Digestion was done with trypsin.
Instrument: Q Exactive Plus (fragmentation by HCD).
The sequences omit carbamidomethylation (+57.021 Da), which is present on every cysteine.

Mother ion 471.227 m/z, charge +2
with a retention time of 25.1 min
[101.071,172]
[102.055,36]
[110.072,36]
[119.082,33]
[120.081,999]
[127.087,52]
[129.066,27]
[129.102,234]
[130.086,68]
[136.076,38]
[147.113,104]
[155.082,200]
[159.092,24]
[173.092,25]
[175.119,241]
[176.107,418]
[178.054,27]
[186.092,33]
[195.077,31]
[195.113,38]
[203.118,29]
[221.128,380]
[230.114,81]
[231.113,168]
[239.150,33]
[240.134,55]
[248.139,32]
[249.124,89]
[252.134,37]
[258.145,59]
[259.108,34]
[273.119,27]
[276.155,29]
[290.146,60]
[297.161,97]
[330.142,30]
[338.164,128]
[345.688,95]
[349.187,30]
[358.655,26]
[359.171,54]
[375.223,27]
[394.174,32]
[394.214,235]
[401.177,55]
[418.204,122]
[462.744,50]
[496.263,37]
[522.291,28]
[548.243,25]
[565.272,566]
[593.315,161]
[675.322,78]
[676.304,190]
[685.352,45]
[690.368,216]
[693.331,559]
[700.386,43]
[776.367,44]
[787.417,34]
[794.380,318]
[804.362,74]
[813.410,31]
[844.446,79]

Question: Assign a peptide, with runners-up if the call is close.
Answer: FTQFQDR [99%]

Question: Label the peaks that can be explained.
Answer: 101.071 [Q immonium]; 120.081 [F immonium]; 175.119 [y1]; 221.128 [a2]; 230.114 [internal TQ]; 231.113 [b2-H2O]; 249.124 [b2]; 273.119 [y2-NH3]; 290.146 [y2]; 338.164 [y5-H2O++]; 349.187 [a3]; 359.171 [b3-H2O]; 401.177 [y3-NH3]; 418.204 [y3]; 548.243 [y4-NH3]; 565.272 [y4]; 675.322 [y5-H2O]; 676.304 [y5-NH3]; 693.331 [y5]; 776.367 [y6-H2O]; 794.380 [y6]

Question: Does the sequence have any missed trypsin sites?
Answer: Zero.

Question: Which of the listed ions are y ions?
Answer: y1, y2, y3, y4, y5 and y6.

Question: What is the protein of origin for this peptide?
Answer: Gamma-aminobutyric acid type B receptor subunit 2 (GABBR2, A0A4X1TWZ4), residues 428 to 434; number of other genes with the same peptide: 2.

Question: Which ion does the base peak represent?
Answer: The peak at m/z 120.081 is assigned to F immonium, which represents the immonium ion of phenylalanine.